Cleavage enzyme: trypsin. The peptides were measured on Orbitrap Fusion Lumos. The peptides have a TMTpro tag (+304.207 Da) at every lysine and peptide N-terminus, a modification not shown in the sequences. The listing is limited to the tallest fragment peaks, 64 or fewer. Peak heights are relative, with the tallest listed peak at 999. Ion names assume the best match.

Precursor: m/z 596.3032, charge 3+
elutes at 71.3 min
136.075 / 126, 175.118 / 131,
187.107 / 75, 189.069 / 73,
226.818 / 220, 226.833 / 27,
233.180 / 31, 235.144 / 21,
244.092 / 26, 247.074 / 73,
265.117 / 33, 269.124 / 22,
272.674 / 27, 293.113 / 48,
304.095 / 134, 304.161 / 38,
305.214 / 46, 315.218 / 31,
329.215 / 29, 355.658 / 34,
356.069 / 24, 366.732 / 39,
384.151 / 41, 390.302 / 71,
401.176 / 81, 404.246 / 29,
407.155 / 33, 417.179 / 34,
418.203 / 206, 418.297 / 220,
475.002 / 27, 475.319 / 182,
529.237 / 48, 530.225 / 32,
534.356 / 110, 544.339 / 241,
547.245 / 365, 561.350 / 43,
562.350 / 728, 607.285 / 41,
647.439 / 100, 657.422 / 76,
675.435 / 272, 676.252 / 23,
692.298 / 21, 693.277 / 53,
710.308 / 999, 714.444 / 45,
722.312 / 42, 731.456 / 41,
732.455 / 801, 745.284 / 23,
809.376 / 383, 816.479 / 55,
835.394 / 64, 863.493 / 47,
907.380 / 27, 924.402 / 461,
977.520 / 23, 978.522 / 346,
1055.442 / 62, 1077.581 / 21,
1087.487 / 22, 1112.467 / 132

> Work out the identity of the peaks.
y1+ +R: 175.118
y2+ +E: 304.161
y3+ +N: 418.203
y4+ +E: 547.245
y5+ +Y: 710.308
y5++: 355.658
y6+ +V: 809.376
y7+ +D: 924.402
y8+ +M: 1055.442
y9+ +G: 1112.467
b1+ +I: 418.297
b2+ +G: 475.319
b3+ +S: 562.350
b4+ +L: 675.435
b5+ +G: 732.455
b6+ +M: 863.493
b7+ +D: 978.522
b8+ +V: 1077.581
y3-NH3+: 401.176
y4-H2O+: 529.237
y5-H2O+: 692.298
y5-NH3+: 693.277
y7-NH3+: 907.380
b3-H2O+: 544.339
b4-H2O+: 657.422
b5-H2O+: 714.444
a1+: 390.302
a3+: 534.356
a4+: 647.439
internal GM: 189.069
internal EN: 244.092
internal MD: 247.074
internal YE-CO: 265.117
internal YE: 293.113
internal GMD: 304.095
internal YEN: 407.155
internal LGMD: 417.179
Y immonium: 136.075
intact tag: 305.214

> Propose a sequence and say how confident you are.
IGSLGMDVYENER (confidence 99%)